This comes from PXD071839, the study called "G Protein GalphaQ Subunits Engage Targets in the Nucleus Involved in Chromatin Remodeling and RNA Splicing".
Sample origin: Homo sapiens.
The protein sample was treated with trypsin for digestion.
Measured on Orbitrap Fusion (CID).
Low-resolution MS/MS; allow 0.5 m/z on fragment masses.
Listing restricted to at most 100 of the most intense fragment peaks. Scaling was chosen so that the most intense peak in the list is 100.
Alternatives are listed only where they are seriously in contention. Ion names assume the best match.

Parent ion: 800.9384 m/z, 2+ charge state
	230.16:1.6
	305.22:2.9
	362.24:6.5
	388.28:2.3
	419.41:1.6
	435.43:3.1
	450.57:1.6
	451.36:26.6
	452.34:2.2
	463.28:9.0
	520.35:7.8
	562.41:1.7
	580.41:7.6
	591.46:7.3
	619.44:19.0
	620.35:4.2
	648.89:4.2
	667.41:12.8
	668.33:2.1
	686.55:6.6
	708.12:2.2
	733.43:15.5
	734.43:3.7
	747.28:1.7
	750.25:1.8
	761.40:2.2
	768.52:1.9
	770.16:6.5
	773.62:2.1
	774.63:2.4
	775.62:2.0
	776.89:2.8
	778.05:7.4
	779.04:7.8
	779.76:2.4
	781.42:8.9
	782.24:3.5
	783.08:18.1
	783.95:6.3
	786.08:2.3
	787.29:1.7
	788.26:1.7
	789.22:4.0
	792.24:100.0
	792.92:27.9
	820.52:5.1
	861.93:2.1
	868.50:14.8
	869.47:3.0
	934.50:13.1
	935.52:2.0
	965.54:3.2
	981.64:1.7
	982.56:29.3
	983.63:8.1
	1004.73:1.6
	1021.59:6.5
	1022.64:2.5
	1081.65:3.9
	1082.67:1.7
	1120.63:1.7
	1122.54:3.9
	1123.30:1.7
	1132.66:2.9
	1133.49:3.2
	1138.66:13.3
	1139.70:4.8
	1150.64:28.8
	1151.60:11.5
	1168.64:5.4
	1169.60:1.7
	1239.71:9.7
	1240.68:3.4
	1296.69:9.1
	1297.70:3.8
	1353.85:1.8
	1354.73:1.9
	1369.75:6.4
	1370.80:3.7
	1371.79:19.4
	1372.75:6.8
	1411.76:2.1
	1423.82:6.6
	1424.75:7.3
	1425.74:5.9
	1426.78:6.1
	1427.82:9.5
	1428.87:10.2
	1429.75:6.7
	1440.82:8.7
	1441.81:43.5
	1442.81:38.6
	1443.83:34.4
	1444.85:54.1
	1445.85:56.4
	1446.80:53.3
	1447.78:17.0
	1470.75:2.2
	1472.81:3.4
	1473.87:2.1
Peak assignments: y1+ 451.36 | y2+ 580.41 | y3+ 667.41 | y4+ 781.42 | y5+ 868.50 | y6+ 982.56 | y7+ 1081.65 | y8+ 1138.66 | y9+ 1239.71 | b1+ 362.24 | b2+ 463.28 | b3+ 520.35 | b4+ 619.44 | b5+ 733.43 | b6+ 820.52 | b7+ 934.50 | b8+ 1021.59 | b9+ 1150.64 | y6-NH3+ 965.54 | y8-H2O+ 1120.63 | b9-H2O+ 1132.66 | b9-NH3+ 1133.49 | a4+ 591.46 | precursor-H2O++ 792.24 | precursor-NH3++ 792.92 | y1+ isotope 452.34 | y3+ isotope 668.33 | b5+ isotope 734.43 | y4+ isotope 782.24 | y5+ isotope 869.47 | b7+ isotope 935.52 | y6+ isotope 983.63 | b8+ isotope 1022.64 | y7+ isotope 1082.67 | y8+ isotope 1139.70 | b9+ isotope 1151.60 | y9+ isotope 1240.68
Suggested sequence: (+304.21)-GTGVNSNSEK(+304.21)
Assignment confidence: 0.99
Not ruled out: none found
Mods: a TMTpro tag on the N-terminus and a TMTpro tag on K10
Molecular formula: C54[13C]14H115N15[15N]4O24
Calculated mass: 1599.8713 Da
Matched intensity: 44%
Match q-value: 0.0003
Protein: Biorientation of chromosomes in cell division protein 1-like 1 (BOD1L1, Q8NFC6)
Residues: 1186-1195
Observed mass: 1599.862 Da